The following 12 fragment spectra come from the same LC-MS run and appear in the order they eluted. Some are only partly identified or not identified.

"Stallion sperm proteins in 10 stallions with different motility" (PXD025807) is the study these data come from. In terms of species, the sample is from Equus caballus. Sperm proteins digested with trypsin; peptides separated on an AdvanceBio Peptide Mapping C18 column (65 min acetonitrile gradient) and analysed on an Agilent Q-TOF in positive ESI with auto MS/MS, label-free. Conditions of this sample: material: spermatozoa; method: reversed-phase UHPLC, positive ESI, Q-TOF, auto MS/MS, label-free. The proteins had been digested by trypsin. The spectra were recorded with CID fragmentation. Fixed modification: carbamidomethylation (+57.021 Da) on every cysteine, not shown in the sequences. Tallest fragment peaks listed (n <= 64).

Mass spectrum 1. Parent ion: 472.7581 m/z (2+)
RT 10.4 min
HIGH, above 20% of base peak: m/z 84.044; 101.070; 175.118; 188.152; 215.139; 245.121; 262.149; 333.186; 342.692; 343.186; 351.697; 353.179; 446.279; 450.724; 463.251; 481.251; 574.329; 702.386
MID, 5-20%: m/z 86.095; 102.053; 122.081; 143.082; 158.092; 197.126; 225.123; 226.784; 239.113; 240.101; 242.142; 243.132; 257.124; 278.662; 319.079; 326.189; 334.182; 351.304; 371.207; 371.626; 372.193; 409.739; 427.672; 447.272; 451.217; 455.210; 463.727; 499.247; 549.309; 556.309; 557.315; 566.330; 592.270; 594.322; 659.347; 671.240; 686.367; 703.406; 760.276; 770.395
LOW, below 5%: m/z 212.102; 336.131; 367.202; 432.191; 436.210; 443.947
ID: ELQQLASR (90%)
Molecular formula: C39H69N13O14; Explained intensity: 61%
Ions assigned: 333.186 [y3]; 215.139 [a2]; 574.329 [y5]; 702.386 [y6]; 353.179 [b3-H2O]; 262.149 [y2]; 101.070 [imm. Q]; 342.692 [y6-H2O++]; 351.697 [y6++]; 84.044 [imm. E-H2O]; 175.118 [y1]; 343.186 [y6-NH3++]; 245.121 [y2-NH3]; 225.123 [b2-H2O]; 102.053 [a1]; 86.095 [imm. L/I]; 594.322 [b5-H2O]; 158.092 [y1-NH3]; 257.124 [int. QQ]; 770.395 [b7]; 499.247 [b4]; 278.662 [y5-H2O++]; 243.132 [b2]

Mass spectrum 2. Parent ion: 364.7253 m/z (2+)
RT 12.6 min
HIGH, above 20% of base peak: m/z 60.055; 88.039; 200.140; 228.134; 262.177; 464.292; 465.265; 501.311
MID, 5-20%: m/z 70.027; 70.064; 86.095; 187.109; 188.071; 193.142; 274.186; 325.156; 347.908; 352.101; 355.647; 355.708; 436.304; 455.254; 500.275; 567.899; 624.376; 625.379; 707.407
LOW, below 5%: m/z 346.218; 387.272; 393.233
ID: unidentified

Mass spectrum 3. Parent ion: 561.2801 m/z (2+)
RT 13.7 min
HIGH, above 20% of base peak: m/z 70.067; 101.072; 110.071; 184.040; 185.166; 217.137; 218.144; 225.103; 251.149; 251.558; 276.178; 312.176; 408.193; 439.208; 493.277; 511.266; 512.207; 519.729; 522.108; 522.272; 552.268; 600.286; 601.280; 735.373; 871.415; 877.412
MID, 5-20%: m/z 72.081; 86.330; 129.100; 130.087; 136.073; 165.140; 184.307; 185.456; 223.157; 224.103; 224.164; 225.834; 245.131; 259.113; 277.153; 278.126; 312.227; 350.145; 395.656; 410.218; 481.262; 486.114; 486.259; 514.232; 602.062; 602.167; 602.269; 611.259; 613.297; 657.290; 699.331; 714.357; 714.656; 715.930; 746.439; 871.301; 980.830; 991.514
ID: MLYLSSDHR (90%)
Molecular formula: C48H76N14O15S; Explained intensity: 21%
Ions assigned: 217.137 [a2]; 439.208 [y7++]; 877.412 [y7]; 110.071 [imm. H]; 312.176 [y2]; 408.193 [b3]; 552.268 [precursor-H2O++]; 245.131 [b2]; 714.357 [y6]; 136.073 [imm. Y]; 514.232 [y4]

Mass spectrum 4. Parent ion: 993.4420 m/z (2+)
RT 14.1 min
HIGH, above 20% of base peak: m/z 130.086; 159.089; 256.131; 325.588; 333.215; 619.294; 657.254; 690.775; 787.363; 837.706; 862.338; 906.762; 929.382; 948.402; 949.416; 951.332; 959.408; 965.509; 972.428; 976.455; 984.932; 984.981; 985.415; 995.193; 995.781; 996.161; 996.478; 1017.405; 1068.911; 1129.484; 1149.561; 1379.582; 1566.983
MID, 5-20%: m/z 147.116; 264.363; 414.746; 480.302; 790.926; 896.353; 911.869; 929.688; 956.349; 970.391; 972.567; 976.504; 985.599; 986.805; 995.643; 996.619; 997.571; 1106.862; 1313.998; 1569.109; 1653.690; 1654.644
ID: KREEEDDDEAYWSSVK (90%)
Molecular formula: C84H124N22O34; Explained intensity: 28%
Ions assigned: 333.215 [y3]; 130.086 [y1-NH3]; 159.089 [imm. W]; 929.382 [y15++]; 787.363 [b6]; 984.932 [precursor-NH3++]; 1017.405 [b8]; 862.338 [b14-NH3++]; 690.775 [b11++]; 1653.690 [b13]; 911.869 [b15-NH3++]

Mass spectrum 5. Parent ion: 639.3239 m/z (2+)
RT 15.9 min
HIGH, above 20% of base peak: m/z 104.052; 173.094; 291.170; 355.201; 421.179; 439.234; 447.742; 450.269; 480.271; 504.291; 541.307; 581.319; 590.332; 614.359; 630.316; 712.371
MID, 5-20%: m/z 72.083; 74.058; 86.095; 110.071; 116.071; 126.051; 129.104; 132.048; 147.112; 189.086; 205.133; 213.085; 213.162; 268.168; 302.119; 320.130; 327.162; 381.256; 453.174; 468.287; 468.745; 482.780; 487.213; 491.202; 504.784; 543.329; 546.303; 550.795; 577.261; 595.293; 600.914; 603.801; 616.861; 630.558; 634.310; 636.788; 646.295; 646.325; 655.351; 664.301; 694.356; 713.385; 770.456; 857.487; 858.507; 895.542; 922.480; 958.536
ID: TSMTSGVAPTLGR (90%)
Molecular formula: C52H92N16O19S; Explained intensity: 26%
Ions assigned: 630.316 [precursor-H2O++]; 614.359 [y6]; 421.179 [b4]; 104.052 [imm. M]; 543.329 [y5]; 302.119 [b3-H2O]; 857.487 [y9]; 770.456 [y8]; 86.095 [imm. L/I]; 72.083 [imm. V]; 664.301 [b7]; 320.130 [b3]; 958.536 [y10]; 646.295 [b7-H2O]; 268.168 [int. VAP]; 189.086 [b2]

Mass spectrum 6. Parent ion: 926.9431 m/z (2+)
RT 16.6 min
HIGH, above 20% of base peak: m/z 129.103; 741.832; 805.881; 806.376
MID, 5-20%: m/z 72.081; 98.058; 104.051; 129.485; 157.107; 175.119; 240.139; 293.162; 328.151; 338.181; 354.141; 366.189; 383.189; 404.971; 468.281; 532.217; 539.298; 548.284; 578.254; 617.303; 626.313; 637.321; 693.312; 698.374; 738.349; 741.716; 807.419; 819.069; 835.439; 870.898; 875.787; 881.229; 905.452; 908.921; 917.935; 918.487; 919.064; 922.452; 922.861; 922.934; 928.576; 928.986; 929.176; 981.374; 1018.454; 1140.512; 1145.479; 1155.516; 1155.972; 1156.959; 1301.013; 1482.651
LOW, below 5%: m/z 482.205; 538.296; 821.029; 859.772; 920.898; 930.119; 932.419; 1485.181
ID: LEKPTEHSMMMTVYR (99%)
Molecular formula: C79H129N21O24S3; Explained intensity: 43%
Ions assigned: 741.832 [y12++]; 806.376 [y13++ 13C]; 805.881 [y13++]; 1482.651 [y12]; 698.374 [b6]; 1155.516 [y9]; 1018.454 [y8]; 175.119 [y1]; 72.081 [imm. V]; 468.281 [b4]; 578.254 [y9++]; 693.312 [y11++]; 338.181 [y2]; 905.452 [b8-NH3]; 328.151 [int. PTE]; 157.107 [y1-H2O]; 922.452 [b8]; 354.141 [int. EHS]; 835.439 [b7]; 104.051 [imm. M]; 917.935 [precursor-H2O++]; 538.296 [y4]

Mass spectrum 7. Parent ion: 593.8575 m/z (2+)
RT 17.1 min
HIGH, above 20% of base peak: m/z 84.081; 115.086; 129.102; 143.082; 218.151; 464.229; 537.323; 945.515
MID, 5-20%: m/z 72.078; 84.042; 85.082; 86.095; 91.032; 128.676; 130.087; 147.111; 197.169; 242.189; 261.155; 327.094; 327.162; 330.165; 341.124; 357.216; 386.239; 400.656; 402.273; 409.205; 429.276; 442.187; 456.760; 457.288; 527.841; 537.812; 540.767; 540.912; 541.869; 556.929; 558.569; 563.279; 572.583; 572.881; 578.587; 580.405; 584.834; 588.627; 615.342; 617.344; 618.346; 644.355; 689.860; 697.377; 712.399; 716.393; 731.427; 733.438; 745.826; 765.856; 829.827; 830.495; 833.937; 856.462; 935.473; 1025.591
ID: LKDVISEAIAK (99%)
Molecular formula: C53H95N13O17; Explained intensity: 45%
Ions assigned: 129.102 [y1-H2O]; 945.515 [y9]; 84.081 [imm. K-NH3]; 537.323 [y10++]; 218.151 [y2]; 130.087 [y1-NH3]; 731.427 [y7]; 86.095 [imm. L/I]; 242.189 [b2]; 147.111 [y1]; 618.346 [y6]; 830.495 [y8]; 856.462 [b8]; 357.216 [b3]; 330.165 [int. ISE]; 402.273 [y4]

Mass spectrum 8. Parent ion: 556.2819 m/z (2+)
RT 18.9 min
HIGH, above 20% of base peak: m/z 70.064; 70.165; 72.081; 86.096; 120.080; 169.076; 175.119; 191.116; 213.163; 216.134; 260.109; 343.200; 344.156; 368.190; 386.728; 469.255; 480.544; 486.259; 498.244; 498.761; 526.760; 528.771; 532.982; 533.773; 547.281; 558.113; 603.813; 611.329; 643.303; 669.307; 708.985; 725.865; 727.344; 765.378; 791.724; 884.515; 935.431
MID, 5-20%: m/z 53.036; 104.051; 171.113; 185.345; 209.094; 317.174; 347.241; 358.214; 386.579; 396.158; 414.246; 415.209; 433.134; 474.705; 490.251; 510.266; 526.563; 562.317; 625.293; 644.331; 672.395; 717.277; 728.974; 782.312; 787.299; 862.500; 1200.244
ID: DRIEEFFR (85%)
Molecular formula: C50H74N14O15; Explained intensity: 28%
Ions assigned: 120.080 [imm. F]; 547.281 [precursor-H2O++]; 86.096 [imm. L/I]; 498.761 [y7++]; 727.344 [y5]; 368.190 [b3-NH3]; 643.303 [b5]; 175.119 [y1]; 469.255 [y3]; 625.293 [b5-H2O]; 490.251 [y7-NH3++]

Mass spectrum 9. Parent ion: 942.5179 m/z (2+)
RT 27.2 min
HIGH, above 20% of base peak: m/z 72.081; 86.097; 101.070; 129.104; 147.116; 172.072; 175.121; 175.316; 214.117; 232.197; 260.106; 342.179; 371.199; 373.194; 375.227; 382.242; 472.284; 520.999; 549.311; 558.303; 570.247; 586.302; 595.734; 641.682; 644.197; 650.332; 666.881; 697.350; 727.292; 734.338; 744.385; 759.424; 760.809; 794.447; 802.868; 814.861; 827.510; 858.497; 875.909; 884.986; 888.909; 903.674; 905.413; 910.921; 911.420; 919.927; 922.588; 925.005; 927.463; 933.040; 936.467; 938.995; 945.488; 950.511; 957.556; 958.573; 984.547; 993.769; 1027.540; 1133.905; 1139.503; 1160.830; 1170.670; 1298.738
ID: MQINVQNVVVGDLVEVK (99%)
Molecular formula: C82H142N22O26S; Explained intensity: 27%
Ions assigned: 72.081 [imm. V]; 1170.670 [y11]; 86.097 [imm. L/I]; 373.194 [b3]; 858.497 [y8]; 586.302 [b5]; 260.106 [b2]; 957.556 [y9]; 375.227 [y3]; 129.104 [y1-H2O]; 759.424 [y7]; 927.463 [b8]; 342.179 [int. NVQ]; 1298.738 [y12]; 101.070 [imm. Q]

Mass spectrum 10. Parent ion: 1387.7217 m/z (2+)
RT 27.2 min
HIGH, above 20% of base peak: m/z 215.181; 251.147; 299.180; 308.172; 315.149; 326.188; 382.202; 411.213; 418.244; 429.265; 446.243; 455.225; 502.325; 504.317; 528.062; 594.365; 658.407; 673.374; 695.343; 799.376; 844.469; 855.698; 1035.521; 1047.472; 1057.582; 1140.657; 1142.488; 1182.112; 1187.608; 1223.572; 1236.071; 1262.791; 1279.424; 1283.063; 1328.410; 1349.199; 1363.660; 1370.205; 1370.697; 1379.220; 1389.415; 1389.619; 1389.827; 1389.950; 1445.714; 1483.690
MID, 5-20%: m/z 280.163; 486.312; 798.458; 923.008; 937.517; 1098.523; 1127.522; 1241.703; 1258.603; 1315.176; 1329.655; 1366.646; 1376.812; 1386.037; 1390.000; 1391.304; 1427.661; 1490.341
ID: VQGQLFGILTTTAQEGGHYDGVEIIK (60%)
Ions assigned: 658.407 [y6]; 1140.657 [b11-H2O]; 1187.608 [y11]; 502.325 [y4]; 1379.220 [precursor-NH3++]; 673.374 [b6]; 1329.655 [y25-NH3++]; 1427.661 [y13-NH3]; 1241.703 [b12-H2O]

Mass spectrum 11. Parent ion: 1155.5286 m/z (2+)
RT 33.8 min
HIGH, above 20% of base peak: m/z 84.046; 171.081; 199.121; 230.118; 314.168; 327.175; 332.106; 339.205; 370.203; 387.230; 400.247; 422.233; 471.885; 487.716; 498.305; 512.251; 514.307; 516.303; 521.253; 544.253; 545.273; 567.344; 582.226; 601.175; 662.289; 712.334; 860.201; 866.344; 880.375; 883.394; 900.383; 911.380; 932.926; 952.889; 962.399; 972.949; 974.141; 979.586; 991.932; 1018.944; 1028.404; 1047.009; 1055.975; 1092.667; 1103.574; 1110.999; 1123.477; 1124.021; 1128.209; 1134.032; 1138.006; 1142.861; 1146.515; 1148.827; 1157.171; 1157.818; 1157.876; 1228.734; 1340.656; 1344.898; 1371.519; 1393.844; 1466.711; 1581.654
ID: unidentified

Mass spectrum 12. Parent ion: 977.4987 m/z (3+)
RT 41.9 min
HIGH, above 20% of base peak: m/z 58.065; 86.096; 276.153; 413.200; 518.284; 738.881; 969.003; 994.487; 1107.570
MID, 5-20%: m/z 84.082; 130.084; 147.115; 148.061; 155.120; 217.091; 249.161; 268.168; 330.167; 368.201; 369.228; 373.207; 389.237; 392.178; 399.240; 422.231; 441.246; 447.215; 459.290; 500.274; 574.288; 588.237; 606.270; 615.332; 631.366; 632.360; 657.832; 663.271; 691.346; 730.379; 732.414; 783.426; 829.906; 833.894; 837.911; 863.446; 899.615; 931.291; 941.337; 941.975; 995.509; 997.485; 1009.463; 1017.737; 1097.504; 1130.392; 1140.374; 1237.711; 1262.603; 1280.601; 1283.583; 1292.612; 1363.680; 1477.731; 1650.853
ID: YLDMGTTQVSLATIESILMMTLELEK (90%)
Molecular formula: C128H216N28O43S3; Explained intensity: 44%
Ions assigned: 86.096 [imm. L/I]; 1107.570 [y9]; 276.153 [y2]; 518.284 [y4]; 994.487 [y8]; 147.115 [y1]; 1280.601 [b12]; 130.084 [y1-NH3]; 389.237 [y3]; 732.414 [y6]; 1009.463 [b9]; 249.161 [a2]; 1262.603 [b12-H2O]; 863.446 [y7]; 1650.853 [y14]; 373.207 [int. SLAT]; 663.271 [b6-H2O]; 392.178 [b3]; 631.366 [y5]; 1477.731 [b14-NH3]; 84.082 [imm. K-NH3]; 500.274 [y4-H2O]